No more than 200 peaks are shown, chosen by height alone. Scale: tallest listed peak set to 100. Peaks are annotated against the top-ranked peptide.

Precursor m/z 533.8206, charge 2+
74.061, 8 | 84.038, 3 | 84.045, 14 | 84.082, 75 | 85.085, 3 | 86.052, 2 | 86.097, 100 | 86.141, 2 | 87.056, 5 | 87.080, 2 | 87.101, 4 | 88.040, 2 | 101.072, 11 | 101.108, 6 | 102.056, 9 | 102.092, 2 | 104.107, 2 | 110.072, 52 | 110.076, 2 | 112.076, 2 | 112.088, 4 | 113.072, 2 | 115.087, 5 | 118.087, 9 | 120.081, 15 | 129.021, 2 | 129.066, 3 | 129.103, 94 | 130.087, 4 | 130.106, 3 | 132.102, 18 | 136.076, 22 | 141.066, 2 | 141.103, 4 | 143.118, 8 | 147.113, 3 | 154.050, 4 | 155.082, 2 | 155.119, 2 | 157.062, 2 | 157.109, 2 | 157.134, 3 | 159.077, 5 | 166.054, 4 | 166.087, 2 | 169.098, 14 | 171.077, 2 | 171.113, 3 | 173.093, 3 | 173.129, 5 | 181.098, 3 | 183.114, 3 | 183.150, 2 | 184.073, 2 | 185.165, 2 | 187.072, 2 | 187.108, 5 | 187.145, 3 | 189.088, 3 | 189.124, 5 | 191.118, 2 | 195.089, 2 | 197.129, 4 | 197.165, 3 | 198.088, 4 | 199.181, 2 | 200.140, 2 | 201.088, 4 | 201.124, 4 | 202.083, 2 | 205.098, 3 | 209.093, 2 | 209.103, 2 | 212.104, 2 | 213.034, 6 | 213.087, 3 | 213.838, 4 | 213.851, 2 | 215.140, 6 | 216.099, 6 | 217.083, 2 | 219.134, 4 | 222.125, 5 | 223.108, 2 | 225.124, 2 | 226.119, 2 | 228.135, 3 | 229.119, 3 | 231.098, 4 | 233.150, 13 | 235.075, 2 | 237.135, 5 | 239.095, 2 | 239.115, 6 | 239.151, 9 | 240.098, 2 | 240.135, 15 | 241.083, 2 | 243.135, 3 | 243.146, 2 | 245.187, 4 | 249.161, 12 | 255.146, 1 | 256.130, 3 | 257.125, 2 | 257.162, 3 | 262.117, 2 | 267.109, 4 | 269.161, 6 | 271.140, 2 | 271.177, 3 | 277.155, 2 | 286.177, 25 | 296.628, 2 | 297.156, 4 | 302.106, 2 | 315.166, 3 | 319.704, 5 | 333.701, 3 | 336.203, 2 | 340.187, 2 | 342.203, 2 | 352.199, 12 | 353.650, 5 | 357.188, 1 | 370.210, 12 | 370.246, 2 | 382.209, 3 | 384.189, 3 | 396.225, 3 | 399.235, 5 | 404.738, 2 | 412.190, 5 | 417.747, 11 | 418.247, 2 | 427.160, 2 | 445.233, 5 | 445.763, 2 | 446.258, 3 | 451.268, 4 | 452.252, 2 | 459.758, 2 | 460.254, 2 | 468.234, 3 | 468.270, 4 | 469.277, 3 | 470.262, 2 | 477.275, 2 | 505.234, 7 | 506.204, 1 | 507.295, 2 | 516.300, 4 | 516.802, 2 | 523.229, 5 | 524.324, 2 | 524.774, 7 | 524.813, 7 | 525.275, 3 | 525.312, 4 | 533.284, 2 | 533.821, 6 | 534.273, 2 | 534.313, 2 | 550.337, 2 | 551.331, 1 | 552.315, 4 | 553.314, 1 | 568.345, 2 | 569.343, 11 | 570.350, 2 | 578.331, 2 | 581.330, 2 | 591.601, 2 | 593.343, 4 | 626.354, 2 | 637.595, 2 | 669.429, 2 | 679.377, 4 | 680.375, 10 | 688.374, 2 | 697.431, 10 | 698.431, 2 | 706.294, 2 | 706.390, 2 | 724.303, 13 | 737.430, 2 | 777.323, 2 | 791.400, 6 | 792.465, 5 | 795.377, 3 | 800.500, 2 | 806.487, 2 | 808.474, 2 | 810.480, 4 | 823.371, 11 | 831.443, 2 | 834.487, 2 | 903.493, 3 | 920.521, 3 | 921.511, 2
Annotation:
| m/z | ion |
|---|---|
| 132.10 | y1+ |
| 233.15 | y2+ |
| 370.21 | y3+ |
| 568.35 | y5+ |
| 810.48 | y7+ |
| 257.16 | b2+ |
| 370.25 | b3+ |
| 697.43 | b6+ |
| 834.49 | b7+ |
| 417.75 | b7++ |
| 468.27 | b8++ |
| 215.14 | y2-H2O+ |
| 352.20 | y3-H2O+ |
| 451.27 | y4-H2O+ |
| 550.34 | y5-H2O+ |
| 679.38 | y6-H2O+ |
| 792.47 | y7-H2O+ |
| 920.52 | y8-H2O+ |
| 921.51 | y8-NH3+ |
| 239.15 | b2-H2O+ |
| 240.14 | b2-NH3+ |
| 581.33 | b5-NH3+ |
| 459.76 | b8-NH3++ |
| 101.11 | a1+ |
| 669.43 | a6+ |
| 806.49 | a7+ |
| 524.81 | p-H2O++ |
| 533.82 | p++ |
| 336.20 | internal-VVH |
| 342.20 | internal-LEV |
| 470.26 | internal-QLEV |
| 74.06 | imm T |
| 84.05 | imm E-H2O |
| 84.08 | imm K-NH3 |
| 86.10 | imm L/I |
| 101.07 | imm Q |
| 102.06 | imm E |
| 110.07 | imm H |
| 85.09 | imm K-NH3 M+1 |
| 418.25 | b7++ M+1 |
| 525.31 | p-H2O++ M+1 |
| 698.43 | b6+ M+1 |
Peptide candidates:
* KQLEVVHTL - 99%
Modifications: none | Molecular formula: C48H83N13O14 | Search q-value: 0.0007 | Source protein: E3 UFM1-protein ligase 1 (UFL1, O94874) | Protein's organism: Homo sapiens | Precursor neutral mass: 1065.627 Da

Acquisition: Organism(s): Homo sapiens. Sample conditions: strain: HAP1; material: cultured cells; extract: HLA class I immunopeptides (W6/32 immunoprecipitation). No protease step here; the peptides were measured undigested. Acquisition details: instrument Q Exactive HF, fragmentation HCD.